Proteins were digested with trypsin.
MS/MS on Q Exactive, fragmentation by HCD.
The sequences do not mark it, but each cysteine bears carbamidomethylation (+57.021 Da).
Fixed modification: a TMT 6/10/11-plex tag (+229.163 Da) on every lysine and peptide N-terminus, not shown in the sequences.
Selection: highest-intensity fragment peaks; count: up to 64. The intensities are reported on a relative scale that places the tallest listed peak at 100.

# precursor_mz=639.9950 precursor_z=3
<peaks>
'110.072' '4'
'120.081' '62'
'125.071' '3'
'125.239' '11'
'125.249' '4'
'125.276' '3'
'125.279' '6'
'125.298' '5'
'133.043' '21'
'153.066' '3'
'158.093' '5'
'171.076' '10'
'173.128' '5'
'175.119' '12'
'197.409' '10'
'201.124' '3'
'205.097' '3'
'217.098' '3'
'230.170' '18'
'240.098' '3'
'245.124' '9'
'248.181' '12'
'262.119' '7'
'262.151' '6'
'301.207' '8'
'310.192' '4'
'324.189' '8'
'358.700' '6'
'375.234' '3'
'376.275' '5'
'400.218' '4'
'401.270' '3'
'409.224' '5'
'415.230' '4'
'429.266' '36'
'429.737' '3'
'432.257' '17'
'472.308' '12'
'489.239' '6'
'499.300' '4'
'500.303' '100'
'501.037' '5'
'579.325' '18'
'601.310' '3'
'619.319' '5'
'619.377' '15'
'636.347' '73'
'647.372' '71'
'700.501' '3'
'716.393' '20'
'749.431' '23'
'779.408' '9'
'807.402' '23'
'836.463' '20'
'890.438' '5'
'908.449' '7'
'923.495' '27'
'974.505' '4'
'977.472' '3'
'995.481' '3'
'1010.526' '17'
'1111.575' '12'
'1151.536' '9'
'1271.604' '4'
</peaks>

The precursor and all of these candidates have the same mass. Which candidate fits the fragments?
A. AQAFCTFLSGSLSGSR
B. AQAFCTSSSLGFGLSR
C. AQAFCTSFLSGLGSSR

Candidate B, AQAFCTSSSLGFGLSR.

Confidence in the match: almost certain
Fragment assignments: 500.30 is b3, 636.35 is y6, 647.37 is b4, 120.08 is Imm-F, 429.27 is b2, 923.50 is y9, 749.43 is y7, 807.40 is b5, 133.04 is Imm-C(cam), 836.46 is y8, 230.17 is intact tag, 579.33 is y5, 432.26 is y4, 1010.53 is y10, 619.38 is a4, 472.31 is a3, 175.12 is y1, 1111.58 is y11, 779.41 is a5, 1151.54 is b9-18, 245.12 is y2-17, 301.21 is b1, 908.45 is b6, 262.12 is int GFG, 262.15 is y2, 173.13 is int SL-28, 158.09 is y1-17, 619.32 is y6-17, 890.44 is b6-18, 415.23 is y4-17, 1271.60 is y12, 401.27 is a2, 201.12 is int SL, 977.47 is b7-18, 375.23 is y3, 995.48 is b7, 205.10 is int GF